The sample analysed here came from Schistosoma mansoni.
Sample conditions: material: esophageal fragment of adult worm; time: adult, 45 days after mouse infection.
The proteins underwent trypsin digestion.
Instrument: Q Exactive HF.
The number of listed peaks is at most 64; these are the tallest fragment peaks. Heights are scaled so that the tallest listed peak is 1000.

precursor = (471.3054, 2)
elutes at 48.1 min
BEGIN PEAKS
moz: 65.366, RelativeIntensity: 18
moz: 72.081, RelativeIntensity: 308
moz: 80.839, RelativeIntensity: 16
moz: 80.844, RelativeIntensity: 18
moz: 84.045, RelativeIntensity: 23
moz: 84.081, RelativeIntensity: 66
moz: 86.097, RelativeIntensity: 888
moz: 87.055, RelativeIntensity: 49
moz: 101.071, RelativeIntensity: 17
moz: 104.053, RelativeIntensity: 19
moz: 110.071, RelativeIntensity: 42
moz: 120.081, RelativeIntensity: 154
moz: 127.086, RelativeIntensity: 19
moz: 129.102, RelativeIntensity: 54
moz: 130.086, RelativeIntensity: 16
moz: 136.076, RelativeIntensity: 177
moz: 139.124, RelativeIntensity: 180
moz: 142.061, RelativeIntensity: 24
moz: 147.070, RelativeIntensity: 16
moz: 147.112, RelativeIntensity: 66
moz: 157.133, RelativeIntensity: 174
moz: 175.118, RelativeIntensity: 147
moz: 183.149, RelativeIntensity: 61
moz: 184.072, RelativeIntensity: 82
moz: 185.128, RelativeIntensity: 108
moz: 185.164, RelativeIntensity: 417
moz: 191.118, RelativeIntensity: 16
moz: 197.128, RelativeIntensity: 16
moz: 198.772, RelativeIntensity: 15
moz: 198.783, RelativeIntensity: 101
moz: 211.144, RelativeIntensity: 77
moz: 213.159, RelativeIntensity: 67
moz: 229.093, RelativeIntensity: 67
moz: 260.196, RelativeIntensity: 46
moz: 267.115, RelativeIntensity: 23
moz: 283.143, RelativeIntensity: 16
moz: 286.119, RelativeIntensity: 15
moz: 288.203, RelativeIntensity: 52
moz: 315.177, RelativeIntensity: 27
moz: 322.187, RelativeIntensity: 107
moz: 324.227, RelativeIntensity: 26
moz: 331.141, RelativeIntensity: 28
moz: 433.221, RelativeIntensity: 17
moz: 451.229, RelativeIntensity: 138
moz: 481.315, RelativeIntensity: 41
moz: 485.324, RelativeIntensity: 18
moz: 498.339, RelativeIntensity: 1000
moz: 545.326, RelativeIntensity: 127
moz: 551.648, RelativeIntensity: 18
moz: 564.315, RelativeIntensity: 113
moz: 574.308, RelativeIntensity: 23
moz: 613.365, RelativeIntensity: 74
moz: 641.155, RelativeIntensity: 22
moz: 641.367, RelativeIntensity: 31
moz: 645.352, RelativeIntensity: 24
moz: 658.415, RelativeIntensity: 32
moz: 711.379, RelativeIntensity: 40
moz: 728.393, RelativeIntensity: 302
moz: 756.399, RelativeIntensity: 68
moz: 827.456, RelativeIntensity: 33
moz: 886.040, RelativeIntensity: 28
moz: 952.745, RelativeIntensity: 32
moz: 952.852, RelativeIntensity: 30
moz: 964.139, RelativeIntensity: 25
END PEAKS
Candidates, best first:
1. AIVLPTSIK (95%)
Calculated mass: 940.5957 Da | Mass error: +0.6 ppm | Intensity explained: 31% | Bond coverage: 5 of 8 | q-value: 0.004 | From protein: NAD(+) kinase (A0A3Q0KJE1) | Protein positions: 329-337 | Measured neutral mass: 940.596 Da
Fragment annotation: 147.112 y1 | 260.196 y2 | 545.326 y5 | 658.415 y6 | 185.128 b2 | 129.102 y1-18 | 130.086 y1-17 | 157.133 a2 | 72.081 imm. V | 84.081 imm. K-17 | 86.097 imm. L/I